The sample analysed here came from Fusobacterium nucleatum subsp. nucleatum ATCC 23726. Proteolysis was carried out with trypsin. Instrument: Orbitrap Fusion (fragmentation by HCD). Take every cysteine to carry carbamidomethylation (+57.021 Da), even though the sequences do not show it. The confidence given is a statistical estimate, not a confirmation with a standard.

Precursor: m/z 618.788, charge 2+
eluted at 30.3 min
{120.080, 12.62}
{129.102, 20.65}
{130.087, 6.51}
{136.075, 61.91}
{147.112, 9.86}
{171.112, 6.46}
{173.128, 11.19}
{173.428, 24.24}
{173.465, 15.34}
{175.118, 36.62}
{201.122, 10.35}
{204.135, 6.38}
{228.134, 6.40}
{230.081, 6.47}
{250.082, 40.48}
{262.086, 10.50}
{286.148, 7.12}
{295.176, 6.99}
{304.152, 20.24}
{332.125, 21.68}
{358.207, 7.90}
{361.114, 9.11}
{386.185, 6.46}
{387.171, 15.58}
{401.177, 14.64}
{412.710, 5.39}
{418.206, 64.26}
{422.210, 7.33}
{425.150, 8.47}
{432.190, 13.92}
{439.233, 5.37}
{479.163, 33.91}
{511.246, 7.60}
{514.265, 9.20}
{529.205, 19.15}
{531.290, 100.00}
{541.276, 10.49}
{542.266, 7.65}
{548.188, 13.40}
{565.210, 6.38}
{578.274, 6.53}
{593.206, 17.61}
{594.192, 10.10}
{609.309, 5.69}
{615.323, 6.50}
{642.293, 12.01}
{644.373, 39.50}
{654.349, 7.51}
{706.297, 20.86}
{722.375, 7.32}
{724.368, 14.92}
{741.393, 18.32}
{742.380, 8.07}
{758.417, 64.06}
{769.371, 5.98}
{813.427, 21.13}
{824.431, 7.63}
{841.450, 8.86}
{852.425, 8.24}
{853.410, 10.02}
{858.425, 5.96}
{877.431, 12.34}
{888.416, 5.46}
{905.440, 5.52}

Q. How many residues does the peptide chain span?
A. A total of 10 residues.

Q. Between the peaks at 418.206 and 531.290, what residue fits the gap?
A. Delta = 113.084; match: leucine or isoleucine (L/I) (residue mass 113.084).

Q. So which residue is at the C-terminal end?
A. Arginine, written R.

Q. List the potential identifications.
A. [Gln->pyro-Glu]-QGYM[Oxidation]NLLNER
Est. probability: 99%
Next best: none

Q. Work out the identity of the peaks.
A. 136.075 [imm(Y)], 175.118 [y1], 228.134 [internal-NL], 262.086 [internal-M[Oxidation]N], 286.148 [y2-H2O], 332.125 [b3], 401.177 [y3-NH3], 418.206 [y3], 425.150 [internal-YM[Oxidation]N], 479.163 [b4], 514.265 [y4-NH3], 529.205 [b5-CH4SO], 531.290 [y4], 565.210 [a5], 593.206 [b5], 642.293 [b6-CH4SO], 644.373 [y5], 706.297 [b6], 741.393 [y6-NH3], 758.417 [y6], 841.450 [y7-CH4SO], 888.416 [y7-NH3], 905.440 [y7]

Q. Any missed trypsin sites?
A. Missed sites: 0.

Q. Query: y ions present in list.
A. y1, y3, y4, y5, y6 and y7.

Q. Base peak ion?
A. For m/z 531.290, the assignment is y4: the last 4 residues (LNER), charge 1+.